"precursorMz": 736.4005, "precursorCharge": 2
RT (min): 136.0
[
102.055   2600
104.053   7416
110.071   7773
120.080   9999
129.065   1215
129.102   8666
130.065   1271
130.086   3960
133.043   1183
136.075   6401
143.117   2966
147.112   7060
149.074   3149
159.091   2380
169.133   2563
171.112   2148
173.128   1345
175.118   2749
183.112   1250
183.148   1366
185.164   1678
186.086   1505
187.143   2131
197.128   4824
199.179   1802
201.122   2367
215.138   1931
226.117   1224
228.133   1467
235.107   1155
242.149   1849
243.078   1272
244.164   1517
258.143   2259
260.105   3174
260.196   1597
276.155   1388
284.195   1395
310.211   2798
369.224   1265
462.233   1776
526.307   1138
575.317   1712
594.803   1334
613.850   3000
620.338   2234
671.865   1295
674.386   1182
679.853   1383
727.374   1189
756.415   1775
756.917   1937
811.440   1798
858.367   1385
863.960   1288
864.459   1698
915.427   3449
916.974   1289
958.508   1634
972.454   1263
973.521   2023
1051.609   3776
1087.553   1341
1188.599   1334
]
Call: LGLTEFHVLWEK
Probability correct: 0.99
PTMs: none; Monoisotopic mass: 1470.7871 Da; Matched intensity: 42%; Bond coverage: 11 of 11; Order not fixed by the main ion series: none
Marked peaks: 147.112: y1, 276.155: y2, 462.233: y3, 575.317: y4, 674.386: y5, 811.440: y6, 958.508: y7, 1087.553: y8, 1188.599: y9, 594.803: y9^2, 679.853: y11^2, 171.112: b2, 284.195: b3, 129.102: y1-H2O, 130.086: y1-NH3, 258.143: y2-H2O, 143.117: a2, 102.055: imm(E), 110.071: imm(H), 120.080: imm(F), 159.091: imm(W)

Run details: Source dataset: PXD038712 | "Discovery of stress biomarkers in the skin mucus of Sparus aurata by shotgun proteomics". Species: Sparus aurata. Recorded for this sample: material: skin mucus; treatment: hypoxia. Digested with trypsin. The instrument was Q Exactive.